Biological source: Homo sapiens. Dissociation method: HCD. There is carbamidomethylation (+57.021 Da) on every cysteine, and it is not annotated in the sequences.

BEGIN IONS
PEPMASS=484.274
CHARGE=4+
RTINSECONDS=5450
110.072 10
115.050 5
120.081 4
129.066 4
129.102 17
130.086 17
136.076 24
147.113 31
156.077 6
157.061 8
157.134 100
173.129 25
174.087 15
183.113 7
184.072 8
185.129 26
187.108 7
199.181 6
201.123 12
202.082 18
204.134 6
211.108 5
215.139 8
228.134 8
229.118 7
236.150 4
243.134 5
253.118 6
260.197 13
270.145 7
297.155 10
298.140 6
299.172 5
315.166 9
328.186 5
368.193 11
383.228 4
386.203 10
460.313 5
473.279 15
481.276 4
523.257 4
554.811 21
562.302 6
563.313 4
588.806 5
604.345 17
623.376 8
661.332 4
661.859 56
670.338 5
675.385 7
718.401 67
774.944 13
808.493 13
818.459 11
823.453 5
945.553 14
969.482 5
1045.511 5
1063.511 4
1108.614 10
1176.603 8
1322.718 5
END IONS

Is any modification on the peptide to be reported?
No, none.

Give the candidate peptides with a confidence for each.
ALNSIIDVYHKYSLIKG - 99%

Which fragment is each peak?
110.072	imm H
136.076	imm Y
157.134	a2
173.129	internal SI-CO
174.087	internal NS-CO
183.113	internal SI-H2O
184.072	internal NS-H2O
185.129	b2
187.108	y2-NH3
201.123	internal SI
202.082	internal NS
204.134	y2
228.134	internal LN
229.118	internal ID
297.155	internal LNS-H2O
299.172	b3
315.166	internal LNS
328.186	internal IDV
368.193	b4-H2O
386.203	b4
473.279	y8 2+
481.276	b5-H2O
554.811	y9 2+
604.345	y10 2+
661.859	y11 2+
718.401	y12 2+
774.944	y13 2+
808.493	y7
818.459	y14 2+
945.553	y8
1108.614	y9
1322.718	y11

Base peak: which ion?
m/z 157.134 corresponds to a2, i.e. the first 2 residues (AL), charge 1+, minus CO.